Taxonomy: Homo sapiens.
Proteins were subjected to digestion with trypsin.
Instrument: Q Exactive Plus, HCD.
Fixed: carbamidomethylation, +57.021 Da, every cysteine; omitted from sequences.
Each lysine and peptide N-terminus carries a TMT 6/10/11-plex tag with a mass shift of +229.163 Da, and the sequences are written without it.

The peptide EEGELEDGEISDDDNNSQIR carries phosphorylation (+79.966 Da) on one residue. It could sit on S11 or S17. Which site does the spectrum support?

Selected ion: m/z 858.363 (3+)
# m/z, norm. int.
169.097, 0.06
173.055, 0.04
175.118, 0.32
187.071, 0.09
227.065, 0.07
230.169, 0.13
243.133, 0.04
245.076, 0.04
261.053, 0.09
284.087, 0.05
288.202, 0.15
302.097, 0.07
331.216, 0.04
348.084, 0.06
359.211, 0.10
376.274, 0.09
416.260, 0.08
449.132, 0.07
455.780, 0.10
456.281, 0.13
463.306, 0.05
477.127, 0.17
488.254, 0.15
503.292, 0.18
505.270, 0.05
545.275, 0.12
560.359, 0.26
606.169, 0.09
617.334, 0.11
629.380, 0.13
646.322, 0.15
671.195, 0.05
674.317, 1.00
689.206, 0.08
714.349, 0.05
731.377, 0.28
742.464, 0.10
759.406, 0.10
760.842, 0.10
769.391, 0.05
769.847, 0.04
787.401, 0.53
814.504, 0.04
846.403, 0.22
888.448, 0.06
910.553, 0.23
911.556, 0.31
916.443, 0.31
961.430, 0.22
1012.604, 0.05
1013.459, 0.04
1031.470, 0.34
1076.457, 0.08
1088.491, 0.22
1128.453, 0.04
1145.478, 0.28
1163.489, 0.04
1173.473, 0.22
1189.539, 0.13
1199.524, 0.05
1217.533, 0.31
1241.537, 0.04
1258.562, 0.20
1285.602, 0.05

The modification resides on S11; written in full, EEGELEDGEIS[+79.9663]DDDNNSQIR. It is S11, and not S17, that fits y6 at 731.377, y7 at 846.403 and y8 at 961.430.

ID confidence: secure, 99%
Assigned peaks:
int. DG	173.055
y1	175.118
int. EG	187.071
int. ED-H2O	227.065
intact tag	230.169
int. EL	243.133
int. ED	245.076
int. EDG-H2O	284.087
y2	288.202
int. EDG	302.097
a1	331.216
b1	359.211
y3	416.260
b2	488.254
y4	503.292
b3	545.275
y5	617.334
a4	646.322
b4	674.317
y6-NH3	714.349
y6	731.377
a5	759.406
b5-H2O	769.391
b5	787.401
y7	846.403
a6	888.448
b6	916.443
y8	961.430
b7-H2O	1013.459
b7	1031.470
y9	1076.457
b8	1088.491
y10-H3PO4	1145.478
a9	1189.539
b9-H2O	1199.524
b9	1217.533
y11-H3PO4	1258.562